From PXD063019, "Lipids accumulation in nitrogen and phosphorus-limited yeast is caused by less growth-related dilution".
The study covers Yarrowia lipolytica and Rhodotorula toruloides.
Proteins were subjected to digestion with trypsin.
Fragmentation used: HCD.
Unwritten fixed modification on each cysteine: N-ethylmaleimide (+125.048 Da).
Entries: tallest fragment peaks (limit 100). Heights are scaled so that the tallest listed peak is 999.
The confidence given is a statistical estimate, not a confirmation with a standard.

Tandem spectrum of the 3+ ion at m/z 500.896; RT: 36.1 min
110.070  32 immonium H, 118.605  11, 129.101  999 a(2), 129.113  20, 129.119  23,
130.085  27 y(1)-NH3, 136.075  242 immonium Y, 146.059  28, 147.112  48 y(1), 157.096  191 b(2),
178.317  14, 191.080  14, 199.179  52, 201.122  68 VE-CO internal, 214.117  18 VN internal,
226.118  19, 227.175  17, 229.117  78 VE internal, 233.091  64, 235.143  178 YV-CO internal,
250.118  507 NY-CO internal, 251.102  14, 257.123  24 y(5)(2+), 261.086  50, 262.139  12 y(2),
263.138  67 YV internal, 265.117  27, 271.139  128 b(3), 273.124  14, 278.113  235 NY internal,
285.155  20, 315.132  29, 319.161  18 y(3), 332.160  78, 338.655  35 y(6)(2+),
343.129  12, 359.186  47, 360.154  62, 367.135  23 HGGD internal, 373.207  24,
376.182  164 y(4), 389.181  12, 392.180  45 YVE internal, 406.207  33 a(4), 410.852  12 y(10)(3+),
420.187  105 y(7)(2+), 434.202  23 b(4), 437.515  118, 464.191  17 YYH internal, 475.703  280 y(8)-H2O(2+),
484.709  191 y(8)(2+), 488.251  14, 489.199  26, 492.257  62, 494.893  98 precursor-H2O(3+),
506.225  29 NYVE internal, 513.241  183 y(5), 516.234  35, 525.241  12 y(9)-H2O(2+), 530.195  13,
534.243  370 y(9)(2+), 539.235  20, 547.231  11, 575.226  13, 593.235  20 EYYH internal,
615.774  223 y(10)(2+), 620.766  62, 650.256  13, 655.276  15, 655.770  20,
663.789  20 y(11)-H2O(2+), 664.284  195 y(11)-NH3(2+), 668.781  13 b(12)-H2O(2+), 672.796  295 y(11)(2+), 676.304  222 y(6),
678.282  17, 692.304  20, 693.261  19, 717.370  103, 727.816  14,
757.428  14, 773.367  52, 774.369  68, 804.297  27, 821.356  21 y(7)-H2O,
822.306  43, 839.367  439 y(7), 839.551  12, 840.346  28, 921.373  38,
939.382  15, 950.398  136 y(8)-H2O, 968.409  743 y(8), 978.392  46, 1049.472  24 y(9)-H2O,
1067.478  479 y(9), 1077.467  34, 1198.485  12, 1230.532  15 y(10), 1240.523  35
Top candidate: GVNYVEYYHGGDK
Probability: 99%
Elemental formula: C68H93N17O22 | Explained intensity: 81% | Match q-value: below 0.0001 | Measured neutral mass: 1499.666 Da